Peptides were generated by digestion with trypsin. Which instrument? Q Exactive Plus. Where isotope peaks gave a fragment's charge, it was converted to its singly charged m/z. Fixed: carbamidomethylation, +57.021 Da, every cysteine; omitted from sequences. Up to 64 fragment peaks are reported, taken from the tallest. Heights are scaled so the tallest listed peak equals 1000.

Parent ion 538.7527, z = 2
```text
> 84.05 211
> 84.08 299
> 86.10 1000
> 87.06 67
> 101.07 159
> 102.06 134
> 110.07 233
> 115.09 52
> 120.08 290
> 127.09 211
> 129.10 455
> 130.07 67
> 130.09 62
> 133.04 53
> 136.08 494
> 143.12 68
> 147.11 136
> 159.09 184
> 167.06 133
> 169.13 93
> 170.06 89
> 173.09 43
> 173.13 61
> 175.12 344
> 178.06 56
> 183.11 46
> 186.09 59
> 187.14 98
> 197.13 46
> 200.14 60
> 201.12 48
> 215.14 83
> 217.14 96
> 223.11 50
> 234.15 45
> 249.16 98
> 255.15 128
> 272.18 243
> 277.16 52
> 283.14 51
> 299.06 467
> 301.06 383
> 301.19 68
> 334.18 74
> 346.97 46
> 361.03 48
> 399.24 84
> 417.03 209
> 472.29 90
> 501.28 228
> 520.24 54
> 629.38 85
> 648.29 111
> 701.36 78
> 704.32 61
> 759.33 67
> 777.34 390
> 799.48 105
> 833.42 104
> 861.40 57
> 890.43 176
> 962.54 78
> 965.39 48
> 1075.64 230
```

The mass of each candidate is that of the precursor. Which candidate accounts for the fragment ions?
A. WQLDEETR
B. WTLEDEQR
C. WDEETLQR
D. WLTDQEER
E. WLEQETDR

The peptide is WLEQETDR (E). Totals of matched b and y ions: 2 for A, 2 for B, 2 for C, 3 for D and 5 for E.

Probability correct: 0.99
Assigned peaks:
84.05	imm E-H2O
86.10	imm L/I
101.07	imm Q
102.06	imm E
159.09	imm W
175.12	y1
272.18	a2
520.24	y4
648.29	y5
759.33	y6-H2O
777.34	y6
890.43	y7